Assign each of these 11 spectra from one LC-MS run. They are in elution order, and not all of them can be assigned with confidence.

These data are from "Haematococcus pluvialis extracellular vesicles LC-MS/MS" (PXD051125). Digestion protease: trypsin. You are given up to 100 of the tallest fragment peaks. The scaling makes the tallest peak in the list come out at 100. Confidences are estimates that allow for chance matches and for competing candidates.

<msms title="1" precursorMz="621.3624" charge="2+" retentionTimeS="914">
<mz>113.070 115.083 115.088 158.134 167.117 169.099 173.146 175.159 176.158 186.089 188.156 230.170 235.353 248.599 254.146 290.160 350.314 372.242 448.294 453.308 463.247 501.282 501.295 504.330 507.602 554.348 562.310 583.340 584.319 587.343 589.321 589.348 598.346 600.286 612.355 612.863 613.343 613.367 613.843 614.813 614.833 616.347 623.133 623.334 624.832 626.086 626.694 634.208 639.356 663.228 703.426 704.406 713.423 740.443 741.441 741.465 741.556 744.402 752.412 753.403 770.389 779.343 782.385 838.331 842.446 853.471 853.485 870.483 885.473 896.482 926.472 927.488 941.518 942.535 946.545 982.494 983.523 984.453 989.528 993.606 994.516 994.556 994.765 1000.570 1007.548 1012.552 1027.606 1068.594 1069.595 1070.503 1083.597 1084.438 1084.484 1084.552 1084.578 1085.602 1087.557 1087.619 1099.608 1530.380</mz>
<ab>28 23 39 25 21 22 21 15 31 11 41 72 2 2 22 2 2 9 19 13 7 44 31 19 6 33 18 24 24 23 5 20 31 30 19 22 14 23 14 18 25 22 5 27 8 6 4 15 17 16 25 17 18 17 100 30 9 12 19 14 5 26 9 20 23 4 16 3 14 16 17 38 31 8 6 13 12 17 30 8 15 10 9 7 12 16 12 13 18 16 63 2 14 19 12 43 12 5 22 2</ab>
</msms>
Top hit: [+229.1629]-AAEPPGNK[+229.1629]
Reliability: 0.70
Next best: anything else, probability 0.30
Peak assignments: tag ion (230.170), b2 (372.242), b3 (501.282), parent-H2O^2 (612.355), parent-H2O^2 iso1 (612.863), parent-H2O^2 iso2 (613.367), y5 (741.441), b6 (752.412), y6 (870.483), y7 (941.518)

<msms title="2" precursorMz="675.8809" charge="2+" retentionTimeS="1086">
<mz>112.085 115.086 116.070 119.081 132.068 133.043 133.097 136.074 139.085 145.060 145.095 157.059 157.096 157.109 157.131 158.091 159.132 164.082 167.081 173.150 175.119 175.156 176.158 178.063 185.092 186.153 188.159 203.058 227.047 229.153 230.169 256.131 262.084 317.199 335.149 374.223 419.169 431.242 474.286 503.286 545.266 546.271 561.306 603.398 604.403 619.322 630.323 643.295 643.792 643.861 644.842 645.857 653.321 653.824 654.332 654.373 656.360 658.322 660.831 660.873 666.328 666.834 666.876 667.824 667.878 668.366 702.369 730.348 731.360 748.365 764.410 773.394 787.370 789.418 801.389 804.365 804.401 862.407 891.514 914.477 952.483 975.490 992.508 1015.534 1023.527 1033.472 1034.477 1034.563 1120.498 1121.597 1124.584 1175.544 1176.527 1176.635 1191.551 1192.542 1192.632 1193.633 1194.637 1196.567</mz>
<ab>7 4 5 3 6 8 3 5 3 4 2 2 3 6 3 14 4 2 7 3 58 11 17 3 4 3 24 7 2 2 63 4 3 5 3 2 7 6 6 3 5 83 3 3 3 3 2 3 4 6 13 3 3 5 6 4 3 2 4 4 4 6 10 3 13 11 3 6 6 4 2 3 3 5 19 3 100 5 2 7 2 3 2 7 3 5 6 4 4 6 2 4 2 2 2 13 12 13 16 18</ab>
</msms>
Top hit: [+229.1629]-SGSTGENLK[+229.1629]
Reliability: 0.60
Next best: anything else, probability 0.40
Peak assignments: tag ion (230.169), b1 (317.199), b2 (374.223), y3 (603.398), b5 (619.322), parent-H2O^2 (666.876), b6-H2O (730.348), b6 (748.365), b7 (862.407), b8 (975.490), y8 (1034.563)

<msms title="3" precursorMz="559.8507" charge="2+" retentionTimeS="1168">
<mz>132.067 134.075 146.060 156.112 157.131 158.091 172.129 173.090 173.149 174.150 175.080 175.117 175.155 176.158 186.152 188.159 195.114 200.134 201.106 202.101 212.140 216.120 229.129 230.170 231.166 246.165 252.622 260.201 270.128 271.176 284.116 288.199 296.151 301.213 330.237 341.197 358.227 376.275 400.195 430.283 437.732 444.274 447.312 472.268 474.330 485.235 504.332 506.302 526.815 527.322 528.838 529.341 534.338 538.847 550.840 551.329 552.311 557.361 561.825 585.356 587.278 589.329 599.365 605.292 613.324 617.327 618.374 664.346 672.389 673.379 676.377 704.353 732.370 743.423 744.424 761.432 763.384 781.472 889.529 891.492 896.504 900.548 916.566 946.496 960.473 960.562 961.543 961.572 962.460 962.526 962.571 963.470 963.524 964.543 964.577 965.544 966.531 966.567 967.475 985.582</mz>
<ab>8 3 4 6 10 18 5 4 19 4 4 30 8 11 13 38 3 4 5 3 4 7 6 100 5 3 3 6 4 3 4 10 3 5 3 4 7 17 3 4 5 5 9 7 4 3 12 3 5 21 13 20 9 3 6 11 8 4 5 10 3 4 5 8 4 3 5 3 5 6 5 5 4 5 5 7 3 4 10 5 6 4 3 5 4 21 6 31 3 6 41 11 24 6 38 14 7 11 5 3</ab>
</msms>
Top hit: [+229.1629]-GANLSAK[+229.1629]
Reliability: 0.55
Next best: anything else, probability 0.45
Peak assignments: tag ion (230.170), a2 (330.237), b2 (358.227), y1 (376.275), y2-NH3 (430.283), a3 (444.274), y2 (447.312), b3 (472.268), y3 (534.338), parent-H2O^2 (550.840), parent-NH3^2 (551.329), a4 (557.361), b4 (585.356), b5 (672.389), b6 (743.423)

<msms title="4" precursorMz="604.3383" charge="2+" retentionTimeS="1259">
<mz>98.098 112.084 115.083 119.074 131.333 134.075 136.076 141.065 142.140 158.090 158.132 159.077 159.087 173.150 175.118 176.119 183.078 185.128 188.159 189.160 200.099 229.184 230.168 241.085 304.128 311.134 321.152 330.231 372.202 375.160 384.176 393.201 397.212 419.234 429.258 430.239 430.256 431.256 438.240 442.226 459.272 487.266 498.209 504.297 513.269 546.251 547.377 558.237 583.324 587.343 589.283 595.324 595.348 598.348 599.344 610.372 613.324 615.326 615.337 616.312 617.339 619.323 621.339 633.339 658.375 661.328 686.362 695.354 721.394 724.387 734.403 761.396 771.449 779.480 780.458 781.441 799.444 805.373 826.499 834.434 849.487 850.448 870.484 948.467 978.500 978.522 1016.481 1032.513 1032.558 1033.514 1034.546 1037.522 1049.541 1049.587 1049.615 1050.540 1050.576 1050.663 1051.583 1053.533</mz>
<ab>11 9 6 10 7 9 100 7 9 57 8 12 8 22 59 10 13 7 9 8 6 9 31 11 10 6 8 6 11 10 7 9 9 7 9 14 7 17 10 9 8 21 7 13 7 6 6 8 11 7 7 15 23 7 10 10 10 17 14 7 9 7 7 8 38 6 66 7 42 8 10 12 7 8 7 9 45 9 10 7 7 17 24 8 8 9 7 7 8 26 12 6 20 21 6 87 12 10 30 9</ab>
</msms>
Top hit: [+229.1629]-QEQALAYR
Reliability: 0.90
Chemical formula: C50[13C]4H87N14[15N]O16
Precursor error: +5.0 ppm
Explained intensity: 36%
Bond coverage: 6 of 7
Residues whose order the peaks leave open: Q1-E2
Peak assignments: Y immonium (136.076), y1-NH3 (158.090), y1 (175.118), tag ion (230.168), y2-NH3 (321.152), a1 (330.231), int. EQAL (442.226), a2 (459.272), b2 (487.266), parent-H2O^2 (595.324), b3 (615.326), b4 (686.362), y6 (721.394), a5 (771.449), b5-H2O (781.441), b5 (799.444), b6 (870.484)

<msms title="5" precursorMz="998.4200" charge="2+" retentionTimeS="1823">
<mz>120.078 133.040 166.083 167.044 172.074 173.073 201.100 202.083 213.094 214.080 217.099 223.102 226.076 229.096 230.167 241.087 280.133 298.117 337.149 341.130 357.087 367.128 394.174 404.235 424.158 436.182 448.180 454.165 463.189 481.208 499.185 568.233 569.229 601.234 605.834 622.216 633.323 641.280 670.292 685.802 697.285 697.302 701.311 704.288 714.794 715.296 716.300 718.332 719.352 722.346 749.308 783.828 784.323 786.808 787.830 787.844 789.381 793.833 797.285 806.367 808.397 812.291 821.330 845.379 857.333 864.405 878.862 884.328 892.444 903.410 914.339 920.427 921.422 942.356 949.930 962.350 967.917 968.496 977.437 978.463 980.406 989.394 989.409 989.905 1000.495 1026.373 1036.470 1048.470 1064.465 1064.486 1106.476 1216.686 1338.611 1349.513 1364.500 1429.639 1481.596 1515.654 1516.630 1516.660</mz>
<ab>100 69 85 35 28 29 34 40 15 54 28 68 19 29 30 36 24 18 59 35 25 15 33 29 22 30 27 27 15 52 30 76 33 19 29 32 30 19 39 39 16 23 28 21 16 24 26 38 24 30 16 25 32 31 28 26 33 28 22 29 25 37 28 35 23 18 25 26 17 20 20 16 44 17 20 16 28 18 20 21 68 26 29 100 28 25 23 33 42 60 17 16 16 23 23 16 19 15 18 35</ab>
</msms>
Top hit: unknown

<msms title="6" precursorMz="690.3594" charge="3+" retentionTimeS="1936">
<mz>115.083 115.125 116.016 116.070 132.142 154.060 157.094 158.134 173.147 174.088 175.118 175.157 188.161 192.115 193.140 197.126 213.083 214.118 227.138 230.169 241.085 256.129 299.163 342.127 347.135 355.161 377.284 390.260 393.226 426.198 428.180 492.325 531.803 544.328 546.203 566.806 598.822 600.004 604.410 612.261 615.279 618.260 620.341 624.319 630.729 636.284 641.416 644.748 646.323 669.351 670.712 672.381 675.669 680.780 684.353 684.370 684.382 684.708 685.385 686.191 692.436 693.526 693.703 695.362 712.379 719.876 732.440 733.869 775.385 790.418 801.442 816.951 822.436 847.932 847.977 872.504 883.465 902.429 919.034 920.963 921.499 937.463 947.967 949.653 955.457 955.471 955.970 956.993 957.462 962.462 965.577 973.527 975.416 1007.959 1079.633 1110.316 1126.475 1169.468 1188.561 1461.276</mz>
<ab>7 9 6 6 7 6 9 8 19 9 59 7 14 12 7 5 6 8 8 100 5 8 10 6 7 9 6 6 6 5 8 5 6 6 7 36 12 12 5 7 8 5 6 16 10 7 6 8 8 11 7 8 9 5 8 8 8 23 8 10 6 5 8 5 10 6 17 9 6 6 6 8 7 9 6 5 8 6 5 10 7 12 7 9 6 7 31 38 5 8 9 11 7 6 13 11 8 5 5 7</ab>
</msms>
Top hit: none found

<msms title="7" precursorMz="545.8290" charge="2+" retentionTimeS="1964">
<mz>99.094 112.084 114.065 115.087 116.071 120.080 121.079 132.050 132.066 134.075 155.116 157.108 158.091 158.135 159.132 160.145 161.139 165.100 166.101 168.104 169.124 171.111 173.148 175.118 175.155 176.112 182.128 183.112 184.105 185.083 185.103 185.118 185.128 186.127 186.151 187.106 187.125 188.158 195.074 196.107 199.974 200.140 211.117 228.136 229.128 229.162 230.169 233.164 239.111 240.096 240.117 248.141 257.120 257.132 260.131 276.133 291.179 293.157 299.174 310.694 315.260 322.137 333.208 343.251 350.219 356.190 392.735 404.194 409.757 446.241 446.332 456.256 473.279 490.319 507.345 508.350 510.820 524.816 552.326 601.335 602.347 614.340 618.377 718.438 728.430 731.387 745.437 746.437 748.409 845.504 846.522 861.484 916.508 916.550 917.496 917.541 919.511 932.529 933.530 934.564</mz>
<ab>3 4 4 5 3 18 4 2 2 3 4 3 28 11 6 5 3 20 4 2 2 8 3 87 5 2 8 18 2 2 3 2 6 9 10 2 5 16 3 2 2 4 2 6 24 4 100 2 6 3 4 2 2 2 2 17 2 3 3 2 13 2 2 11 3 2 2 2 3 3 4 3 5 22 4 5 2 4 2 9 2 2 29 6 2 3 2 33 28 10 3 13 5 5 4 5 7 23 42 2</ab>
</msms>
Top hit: [+229.1629]-IFQQVAR
Reliability: 0.85
Next best: anything else, probability 0.15
Chemical formula: C47[13C]4H84N13[15N]O12
Precursor error: -5.8 ppm
Explained intensity: 52%
Bond coverage: 6 of 6
Residues whose order the peaks leave open: none
Peak assignments: R-NH3 immonium (112.084), F immonium (120.080), y1-H2O (157.108), y1-NH3 (158.091), y1 (175.118), y2-NH3 (229.128), tag ion (230.169), a1 (315.260), b1 (343.251), int. QQV (356.190), y4-NH3 (456.256), y4 (473.279), b2 (490.319), y5 (601.335), b3 (618.377), a4 (718.438), b4-H2O (728.430), y6-NH3 (731.387), b4 (746.437), y6 (748.409), b5 (845.504), b6 (916.550)

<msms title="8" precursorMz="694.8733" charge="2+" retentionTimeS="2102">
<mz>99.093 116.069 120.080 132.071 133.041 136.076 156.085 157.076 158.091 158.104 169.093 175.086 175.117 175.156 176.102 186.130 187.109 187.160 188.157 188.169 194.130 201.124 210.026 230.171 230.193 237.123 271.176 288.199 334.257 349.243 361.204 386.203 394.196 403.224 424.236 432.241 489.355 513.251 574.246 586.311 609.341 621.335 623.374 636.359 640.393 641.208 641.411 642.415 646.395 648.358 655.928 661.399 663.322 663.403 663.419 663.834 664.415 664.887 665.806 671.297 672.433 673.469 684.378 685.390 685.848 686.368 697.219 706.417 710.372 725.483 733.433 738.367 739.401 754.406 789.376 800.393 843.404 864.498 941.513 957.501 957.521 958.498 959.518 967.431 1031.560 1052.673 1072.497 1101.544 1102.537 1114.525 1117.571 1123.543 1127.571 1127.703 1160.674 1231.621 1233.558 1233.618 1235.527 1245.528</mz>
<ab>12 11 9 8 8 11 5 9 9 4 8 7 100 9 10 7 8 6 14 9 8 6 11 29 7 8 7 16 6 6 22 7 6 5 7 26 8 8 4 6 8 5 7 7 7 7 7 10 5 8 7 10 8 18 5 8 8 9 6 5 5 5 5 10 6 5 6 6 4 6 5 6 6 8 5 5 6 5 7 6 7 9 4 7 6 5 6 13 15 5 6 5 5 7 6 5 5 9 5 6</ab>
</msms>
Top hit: [+229.1629]-MAPGVSVDDLR
Reliability: 0.90
Chemical formula: C56[13C]4H102N15[15N]O19S
Precursor error: -0.9 ppm
Explained intensity: 28%
Bond coverage: 7 of 10
Residues whose order the peaks leave open: P3-G4, S6-D8
Peak assignments: y1-NH3 (158.091), y1 (175.117), y2-NH3 (271.176), y2 (288.199), b1 (361.204), y3-NH3 (386.203), y3 (403.224), b2 (432.241), b4 (586.311), b5 (685.390), parent-H2O^2 (685.848), b6-H2O (754.406), y8-NH3 (843.404), y9 (957.501), b9 (1101.544)

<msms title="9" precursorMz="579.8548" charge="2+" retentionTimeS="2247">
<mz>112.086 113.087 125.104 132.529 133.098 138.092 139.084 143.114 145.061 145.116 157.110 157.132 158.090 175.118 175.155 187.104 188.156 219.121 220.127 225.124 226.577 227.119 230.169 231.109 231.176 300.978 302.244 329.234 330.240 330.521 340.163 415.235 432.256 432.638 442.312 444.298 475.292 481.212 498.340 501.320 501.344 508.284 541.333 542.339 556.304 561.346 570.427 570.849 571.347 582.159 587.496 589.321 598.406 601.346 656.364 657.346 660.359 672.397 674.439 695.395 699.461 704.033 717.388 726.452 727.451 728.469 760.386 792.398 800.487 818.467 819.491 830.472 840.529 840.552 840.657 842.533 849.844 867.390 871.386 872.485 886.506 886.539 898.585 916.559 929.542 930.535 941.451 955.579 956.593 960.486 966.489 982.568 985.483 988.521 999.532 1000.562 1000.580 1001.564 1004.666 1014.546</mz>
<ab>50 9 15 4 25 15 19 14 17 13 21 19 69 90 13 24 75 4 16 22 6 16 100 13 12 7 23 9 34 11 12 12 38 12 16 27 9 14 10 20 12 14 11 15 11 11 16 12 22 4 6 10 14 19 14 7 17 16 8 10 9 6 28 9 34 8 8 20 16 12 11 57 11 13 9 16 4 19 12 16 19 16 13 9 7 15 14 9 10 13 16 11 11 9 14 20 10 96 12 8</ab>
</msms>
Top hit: [+229.1629]-VLGVELGSR
Reliability: 0.85
Next best: anything else, probability 0.15
Chemical formula: C48[13C]4H92N13[15N]O15
Precursor error: -1.8 ppm
Explained intensity: 32%
Bond coverage: 7 of 8
Residues whose order the peaks leave open: G7-S8
Peak assignments: R-NH3 immonium (112.086), y1-NH3 (158.090), y1 (175.118), tag ion (230.169), b1 (329.234), y4-NH3 (415.235), y4 (432.256), b2 (442.312), parent-H2O^2 (570.849), parent-NH3^2 (571.347), b4 (598.406), y6 (660.359), y7 (717.388), b5 (727.451), y8 (830.472), b6 (840.529)

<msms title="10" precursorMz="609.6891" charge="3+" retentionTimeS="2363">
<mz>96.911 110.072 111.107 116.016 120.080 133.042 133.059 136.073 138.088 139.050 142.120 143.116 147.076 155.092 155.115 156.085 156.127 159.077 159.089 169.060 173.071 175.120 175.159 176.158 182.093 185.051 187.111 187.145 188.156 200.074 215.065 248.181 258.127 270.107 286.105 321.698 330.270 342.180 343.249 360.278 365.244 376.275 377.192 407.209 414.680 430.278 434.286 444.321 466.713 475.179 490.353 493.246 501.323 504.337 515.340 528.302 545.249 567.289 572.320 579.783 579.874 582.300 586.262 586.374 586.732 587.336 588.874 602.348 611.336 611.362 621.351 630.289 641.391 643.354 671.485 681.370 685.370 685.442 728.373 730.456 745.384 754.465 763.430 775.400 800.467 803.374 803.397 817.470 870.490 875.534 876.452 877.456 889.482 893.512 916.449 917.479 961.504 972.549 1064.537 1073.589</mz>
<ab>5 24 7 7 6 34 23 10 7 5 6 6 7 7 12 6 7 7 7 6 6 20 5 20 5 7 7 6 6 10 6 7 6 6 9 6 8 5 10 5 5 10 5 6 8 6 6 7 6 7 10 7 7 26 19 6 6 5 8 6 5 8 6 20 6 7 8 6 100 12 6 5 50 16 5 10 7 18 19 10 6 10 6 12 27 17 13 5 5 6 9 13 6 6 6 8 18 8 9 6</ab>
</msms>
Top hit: [+229.1629]-TAIAVDC[+57.0215]ILHQK[+229.1629]
Reliability: 0.98
Chemical formula: C75[13C]8H141N19[15N]2O22S
Precursor error: -1.9 ppm
Explained intensity: 24%
Bond coverage: 9 of 11
Residues whose order the peaks leave open: T1-I3
Peak assignments: H immonium (110.072), C(cam) immonium (133.042), y1 (376.275), y5^2 (434.286), y2 (504.337), b3 (515.340), b4 (586.374), y8^2 (621.351), y3 (641.391), b5 (685.442), y4 (754.465), b6 (800.467), b8 (1073.589)

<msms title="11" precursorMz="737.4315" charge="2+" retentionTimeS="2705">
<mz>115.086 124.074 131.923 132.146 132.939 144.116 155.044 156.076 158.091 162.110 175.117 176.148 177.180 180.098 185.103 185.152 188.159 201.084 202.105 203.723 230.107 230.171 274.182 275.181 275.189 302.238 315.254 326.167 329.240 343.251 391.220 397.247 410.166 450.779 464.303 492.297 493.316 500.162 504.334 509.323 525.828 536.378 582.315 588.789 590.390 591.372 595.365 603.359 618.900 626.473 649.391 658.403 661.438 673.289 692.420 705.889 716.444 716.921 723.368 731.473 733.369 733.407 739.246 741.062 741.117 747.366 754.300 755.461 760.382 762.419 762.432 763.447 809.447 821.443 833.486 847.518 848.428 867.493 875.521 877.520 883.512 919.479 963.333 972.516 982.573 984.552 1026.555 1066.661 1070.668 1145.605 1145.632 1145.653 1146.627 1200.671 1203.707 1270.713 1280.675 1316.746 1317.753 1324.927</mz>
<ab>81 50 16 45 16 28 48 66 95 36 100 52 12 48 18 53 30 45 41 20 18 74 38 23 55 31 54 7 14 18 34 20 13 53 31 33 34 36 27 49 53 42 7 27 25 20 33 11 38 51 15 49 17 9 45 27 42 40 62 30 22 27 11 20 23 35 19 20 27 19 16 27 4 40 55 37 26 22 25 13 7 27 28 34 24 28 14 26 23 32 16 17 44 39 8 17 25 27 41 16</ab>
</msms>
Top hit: [+229.1629]-VYVGNLPLDVR
Reliability: 0.85
Next best: anything else, probability 0.15
Chemical formula: C65[13C]4H113N16[15N]O18
Precursor error: -4.7 ppm
Explained intensity: 17%
Bond coverage: 7 of 10
Residues whose order the peaks leave open: G4-N5, P7-D9
Peak assignments: y1-NH3 (158.091), y1 (175.117), tag ion (230.171), y2 (274.182), b1 (329.240), a2 (464.303), b2 (492.297), y5-NH3 (582.315), b3 (591.372), b5 (762.432), y7-NH3 (809.447), b6 (875.521), y8 (883.512), y9 (982.573), y10 (1145.632), b9 (1200.671)